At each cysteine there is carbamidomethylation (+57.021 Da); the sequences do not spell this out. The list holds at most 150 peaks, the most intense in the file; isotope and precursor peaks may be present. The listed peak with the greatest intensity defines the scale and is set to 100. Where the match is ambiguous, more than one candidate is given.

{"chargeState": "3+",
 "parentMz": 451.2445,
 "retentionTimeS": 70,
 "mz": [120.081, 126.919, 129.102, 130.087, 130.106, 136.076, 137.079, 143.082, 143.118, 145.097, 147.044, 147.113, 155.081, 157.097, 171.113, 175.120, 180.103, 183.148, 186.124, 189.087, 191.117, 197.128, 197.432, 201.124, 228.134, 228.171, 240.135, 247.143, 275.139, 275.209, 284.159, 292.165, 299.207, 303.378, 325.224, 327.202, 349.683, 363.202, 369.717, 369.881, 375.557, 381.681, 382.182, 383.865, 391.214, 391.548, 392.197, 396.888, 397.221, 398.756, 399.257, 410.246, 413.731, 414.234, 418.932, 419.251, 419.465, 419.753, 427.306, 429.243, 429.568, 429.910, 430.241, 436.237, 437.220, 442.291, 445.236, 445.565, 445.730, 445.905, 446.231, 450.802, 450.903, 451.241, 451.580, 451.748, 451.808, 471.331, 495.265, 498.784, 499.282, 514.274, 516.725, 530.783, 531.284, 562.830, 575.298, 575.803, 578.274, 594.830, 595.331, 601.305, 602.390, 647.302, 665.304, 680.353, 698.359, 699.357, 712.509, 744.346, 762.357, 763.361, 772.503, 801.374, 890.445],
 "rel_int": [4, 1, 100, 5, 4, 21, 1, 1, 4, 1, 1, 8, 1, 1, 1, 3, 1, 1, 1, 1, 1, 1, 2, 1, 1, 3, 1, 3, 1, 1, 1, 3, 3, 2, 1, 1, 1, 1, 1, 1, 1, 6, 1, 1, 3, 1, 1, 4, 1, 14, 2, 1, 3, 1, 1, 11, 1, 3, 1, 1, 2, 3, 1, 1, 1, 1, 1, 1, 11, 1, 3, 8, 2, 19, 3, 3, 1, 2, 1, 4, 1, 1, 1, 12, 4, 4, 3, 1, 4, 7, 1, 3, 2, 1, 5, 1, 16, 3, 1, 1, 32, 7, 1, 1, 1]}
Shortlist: {"YKAVKPSGSMQR": "99%"}
Modified residues: none
Monoisotopic mass: 1350.7078 Da
Precursor mass error: +2.9 ppm
Explained peaks: 136.08 = imm. Y, 137.08 = imm. Y iso1, 175.12 = y1, 275.14 = b2-NH3, 292.17 = b2, 299.21 = int(KAV), 325.22 = int(VKP), 363.20 = b3, 381.68 = y7++, 382.18 = y7++ iso1, 396.89 = y11+++, 397.22 = y11+++ iso1, 427.31 = int(KAVK), 437.22 = y8-NH3++, 445.24 = p-H2O+++, 445.57 = p-NH3+++, 445.73 = y8++, 446.23 = y8++ iso1, 451.24 = p+++, 451.58 = p+++ iso1, 495.27 = y9++, 530.78 = y10++, 531.28 = y10++ iso1, 578.27 = y5, 594.83 = y11++, 595.33 = y11++ iso1, 665.30 = y6, 744.35 = y7-H2O, 762.36 = y7, 763.36 = y7 iso1, 890.45 = y8

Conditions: Enzymatic digestion was performed using trypsin. The spectra were recorded with HCD fragmentation.